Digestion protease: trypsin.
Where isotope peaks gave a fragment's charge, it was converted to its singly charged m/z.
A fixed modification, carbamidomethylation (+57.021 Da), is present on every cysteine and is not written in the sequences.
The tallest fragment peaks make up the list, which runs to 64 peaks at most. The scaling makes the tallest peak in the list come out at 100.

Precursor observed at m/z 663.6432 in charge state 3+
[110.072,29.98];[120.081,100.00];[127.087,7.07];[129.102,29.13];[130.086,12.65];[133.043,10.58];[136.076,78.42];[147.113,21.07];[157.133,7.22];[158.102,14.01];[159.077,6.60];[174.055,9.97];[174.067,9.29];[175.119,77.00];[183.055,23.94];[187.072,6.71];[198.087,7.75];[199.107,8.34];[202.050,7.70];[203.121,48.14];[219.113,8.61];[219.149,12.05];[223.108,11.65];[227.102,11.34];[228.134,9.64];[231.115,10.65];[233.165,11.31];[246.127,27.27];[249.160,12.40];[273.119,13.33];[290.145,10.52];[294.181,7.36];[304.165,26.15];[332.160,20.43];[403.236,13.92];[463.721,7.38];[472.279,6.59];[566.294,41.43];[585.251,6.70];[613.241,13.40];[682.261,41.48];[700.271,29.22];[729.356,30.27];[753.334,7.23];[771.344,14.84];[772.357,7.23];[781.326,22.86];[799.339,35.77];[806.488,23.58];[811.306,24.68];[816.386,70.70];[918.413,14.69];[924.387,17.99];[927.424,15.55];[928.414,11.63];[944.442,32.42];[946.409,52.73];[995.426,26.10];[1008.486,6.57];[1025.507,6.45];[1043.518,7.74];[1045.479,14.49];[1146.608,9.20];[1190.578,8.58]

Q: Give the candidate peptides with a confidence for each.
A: CLSDHSVFVQSYYLDR
How sure: 99%

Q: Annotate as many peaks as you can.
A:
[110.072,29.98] imm. H;[120.081,100.00] imm. F;[127.087,7.07] ?;[129.102,29.13] ?;[130.086,12.65] ?;[133.043,10.58] a1;[136.076,78.42] imm. Y;[147.113,21.07] ?;[157.133,7.22] ?;[158.102,14.01] ?;[159.077,6.60] ?;[174.055,9.97] ?;[174.067,9.29] ?;[175.119,77.00] y1;[183.055,23.94] ?;[187.072,6.71] ?;[198.087,7.75] ?;[199.107,8.34] ?;[202.050,7.70] ?;[203.121,48.14] ?;[219.113,8.61] ?;[219.149,12.05] ?;[223.108,11.65] ?;[227.102,11.34] ?;[228.134,9.64] internal VQ;[231.115,10.65] ?;[233.165,11.31] ?;[246.127,27.27] a2;[249.160,12.40] ?;[273.119,13.33] y2-NH3;[290.145,10.52] y2;[294.181,7.36] ?;[304.165,26.15] ?;[332.160,20.43] ?;[403.236,13.92] ?;[463.721,7.38] y7-H2O²⁺;[472.279,6.59] ?;[566.294,41.43] y4;[585.251,6.70] ?;[613.241,13.40] b5;[682.261,41.48] b6-H2O;[700.271,29.22] b6;[729.356,30.27] y5;[753.334,7.23] ?;[771.344,14.84] a7;[772.357,7.23] ?;[781.326,22.86] b7-H2O;[799.339,35.77] b7;[806.488,23.58] ?;[811.306,24.68] ?;[816.386,70.70] y6;[918.413,14.69] a8;[924.387,17.99] ?;[927.424,15.55] y7-NH3;[928.414,11.63] ?;[944.442,32.42] y7;[946.409,52.73] b8;[995.426,26.10] ?;[1008.486,6.57] ?;[1025.507,6.45] y8-H2O;[1043.518,7.74] y8;[1045.479,14.49] b9;[1146.608,9.20] ?;[1190.578,8.58] y9

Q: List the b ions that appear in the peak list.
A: b5, b6, b7, b8 and b9.

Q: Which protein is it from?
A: Mothers against decapentaplegic homolog (LOC118278179, A0A2H1W0N3, Spodoptera frugiperda), residues 554 to 569; number of other genes with the same peptide: 1.